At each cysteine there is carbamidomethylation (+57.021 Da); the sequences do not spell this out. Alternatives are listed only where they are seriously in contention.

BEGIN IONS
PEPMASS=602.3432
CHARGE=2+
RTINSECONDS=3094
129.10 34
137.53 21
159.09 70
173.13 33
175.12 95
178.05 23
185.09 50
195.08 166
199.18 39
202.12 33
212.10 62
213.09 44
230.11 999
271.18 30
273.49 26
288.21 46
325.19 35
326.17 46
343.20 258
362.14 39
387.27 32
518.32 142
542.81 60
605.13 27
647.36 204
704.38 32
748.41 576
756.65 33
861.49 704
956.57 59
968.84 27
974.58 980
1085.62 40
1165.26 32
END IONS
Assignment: TQLLTEMVLR - 99%
Modified residues: none; Theoretical neutral mass: 1202.6693 Da; Matched intensity: 87%; Bonds covered: 8 of 9; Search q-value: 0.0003; Measured neutral mass: 1202.672 Da
Fragment ions:
175.12,y1+
202.12,a2+
212.10,b2-H2O+
213.09,b2-NH3+
230.11,b2+
271.18,y2-NH3+
288.21,y2+
325.19,b3-H2O+
326.17,b3-NH3+
343.20,b3+
362.14,TEM internal
387.27,y3+
518.32,y4+
542.81,y9-H2O++
647.36,y5+
748.41,y6+
861.49,y7+
956.57,y8-H2O+
974.58,y8+

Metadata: Enzymatic digestion was performed using trypsin. How were the spectra acquired? On Orbitrap Exploris 480, using HCD.